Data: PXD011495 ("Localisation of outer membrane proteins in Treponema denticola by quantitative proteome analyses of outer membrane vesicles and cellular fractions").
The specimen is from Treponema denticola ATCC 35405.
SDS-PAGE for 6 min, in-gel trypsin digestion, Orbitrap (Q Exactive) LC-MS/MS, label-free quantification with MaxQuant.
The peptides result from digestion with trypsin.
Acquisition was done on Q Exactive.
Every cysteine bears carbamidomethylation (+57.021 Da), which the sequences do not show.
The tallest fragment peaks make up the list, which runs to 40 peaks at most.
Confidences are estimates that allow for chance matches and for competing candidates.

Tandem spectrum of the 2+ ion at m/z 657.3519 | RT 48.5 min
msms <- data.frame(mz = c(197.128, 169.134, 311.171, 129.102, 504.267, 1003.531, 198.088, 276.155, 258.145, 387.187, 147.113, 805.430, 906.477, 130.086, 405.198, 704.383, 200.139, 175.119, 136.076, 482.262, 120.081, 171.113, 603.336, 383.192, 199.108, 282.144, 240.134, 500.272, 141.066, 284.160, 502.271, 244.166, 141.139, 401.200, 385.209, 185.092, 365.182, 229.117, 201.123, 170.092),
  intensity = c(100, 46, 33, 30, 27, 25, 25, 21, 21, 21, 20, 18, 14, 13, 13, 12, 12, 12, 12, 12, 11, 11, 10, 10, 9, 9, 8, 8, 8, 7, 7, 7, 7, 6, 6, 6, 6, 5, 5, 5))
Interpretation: [+26.0157]-LGNPTTTVVEEK (prob. 85%)
Modified residues: an acetaldehyde adduct on the N-terminus; Explained intensity: 74%; Bond coverage: 10 of 11; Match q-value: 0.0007; Source protein: L-methionine gamma-lyase (megL, Q73KL7); Precursor neutral mass: 1312.689 Da
Labelled peaks:
ion	m/z
y1-H2O	129.102
y1-NH3	130.086
y1	147.113
a2	169.134
PT-CO internal	171.113
b2	197.128
PT internal	199.108
TV internal	201.123
VE internal	229.117
y2-H2O	258.145
y2	276.155
b3	311.171
y3-H2O	387.187
y3	405.198
PTTTV internal	500.272
y9 2+	502.271
y4	504.267
y5	603.336
y6	704.383
y7	805.430
y8	906.477
y9	1003.531